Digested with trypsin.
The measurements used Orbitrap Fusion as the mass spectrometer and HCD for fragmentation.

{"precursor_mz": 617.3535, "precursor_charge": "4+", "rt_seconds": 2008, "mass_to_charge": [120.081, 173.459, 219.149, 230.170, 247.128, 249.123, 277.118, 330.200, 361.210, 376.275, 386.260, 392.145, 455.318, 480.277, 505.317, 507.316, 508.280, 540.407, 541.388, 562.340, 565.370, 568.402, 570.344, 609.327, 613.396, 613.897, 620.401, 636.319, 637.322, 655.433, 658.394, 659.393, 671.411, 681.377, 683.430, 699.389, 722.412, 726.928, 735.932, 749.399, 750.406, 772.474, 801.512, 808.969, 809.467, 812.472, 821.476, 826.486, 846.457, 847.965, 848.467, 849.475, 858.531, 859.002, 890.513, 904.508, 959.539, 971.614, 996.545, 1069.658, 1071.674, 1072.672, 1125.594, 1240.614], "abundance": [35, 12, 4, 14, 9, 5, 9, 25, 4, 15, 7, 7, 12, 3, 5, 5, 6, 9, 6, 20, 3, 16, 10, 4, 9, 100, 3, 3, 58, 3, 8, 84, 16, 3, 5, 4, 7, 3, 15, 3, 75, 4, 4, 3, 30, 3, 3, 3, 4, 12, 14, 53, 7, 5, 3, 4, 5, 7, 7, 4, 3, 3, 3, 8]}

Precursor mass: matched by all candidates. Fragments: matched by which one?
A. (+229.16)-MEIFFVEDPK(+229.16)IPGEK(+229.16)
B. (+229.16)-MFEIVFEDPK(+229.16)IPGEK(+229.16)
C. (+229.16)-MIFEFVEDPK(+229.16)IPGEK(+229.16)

Best fit: B
The counts of b and y ions that match are 18 for A, 22 for B and 18 for C.

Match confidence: 99%
Ions assigned: y1 at 376.275, y2 at 505.317, y3 at 562.340, y4 at 659.393, y4^2 at 330.200, y5 at 772.474, y6^2 at 565.370, y7^2 at 613.897, y8^2 at 671.411, y9^2 at 735.932, y10^2 at 809.467, y11^2 at 859.002, b1 at 361.210, b2 at 508.280, b3 at 637.322, b4 at 750.406, b5 at 849.475, b6 at 996.545, b7 at 1125.594, b8 at 1240.614, b10^2 at 847.965, b11^2 at 904.508, y9-H2O^2 at 726.928, a3 at 609.327, a4 at 722.412, a5 at 821.476, FE-CO internal at 249.123, FE internal at 277.118, FED internal at 392.145, PK(+229.16) internal at 455.318, PK(+229.16)I internal at 568.402, DPK(+229.16) internal at 570.344, DPK(+229.16)I internal at 683.430, EDPK(+229.16) internal at 699.389, imm(F) at 120.081, cleaved tag at 230.170, b10^2 isotope at 848.467